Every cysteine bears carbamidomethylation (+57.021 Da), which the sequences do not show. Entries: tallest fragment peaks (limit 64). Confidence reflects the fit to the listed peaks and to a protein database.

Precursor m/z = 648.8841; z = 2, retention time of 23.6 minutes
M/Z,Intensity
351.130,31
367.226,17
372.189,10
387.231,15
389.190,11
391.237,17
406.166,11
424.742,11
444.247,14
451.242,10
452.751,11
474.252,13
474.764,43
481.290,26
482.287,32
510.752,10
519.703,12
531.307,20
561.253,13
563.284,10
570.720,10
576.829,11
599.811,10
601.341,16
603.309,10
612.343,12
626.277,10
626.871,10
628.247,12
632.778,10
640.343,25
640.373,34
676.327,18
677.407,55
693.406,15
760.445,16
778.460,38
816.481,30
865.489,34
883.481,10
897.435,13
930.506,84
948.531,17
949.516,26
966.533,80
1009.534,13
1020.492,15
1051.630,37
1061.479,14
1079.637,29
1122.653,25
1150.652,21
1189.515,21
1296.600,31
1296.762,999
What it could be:
1. RVGPAPVTSTLAK (0.99)
PTMs: none; Molecular formula: C57H101N17O17; Backbone bonds with an ion: 7 of 12; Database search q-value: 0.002; Observed mass: 1295.754 Da; Order not shown by the fragments: R1-A5, P6-V7
Explained peaks: y8 at 816.48, b5 at 481.29, b7 +PV at 677.41, b8 +T at 778.46, b9 +S at 865.49, b10 +T at 966.53, b11 +L at 1079.64, b12 +A at 1150.65, y12-H2O at 1122.65, b8-H2O at 760.45, b9-NH3²⁺ at 424.74, b10-H2O at 948.53, b10-NH3 at 949.52, b10-H2O²⁺ at 474.76, b11-H2O²⁺ at 531.31, a11 at 1051.63, p-NH3²⁺ at 640.37, p at 1296.76

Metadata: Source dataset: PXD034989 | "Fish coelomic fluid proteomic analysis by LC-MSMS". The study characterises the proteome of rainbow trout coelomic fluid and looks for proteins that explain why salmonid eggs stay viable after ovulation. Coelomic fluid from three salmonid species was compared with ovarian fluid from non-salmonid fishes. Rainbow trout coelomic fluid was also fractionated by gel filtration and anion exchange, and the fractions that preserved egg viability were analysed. The digest was prepared with trypsin. Run on timsTOF Pro.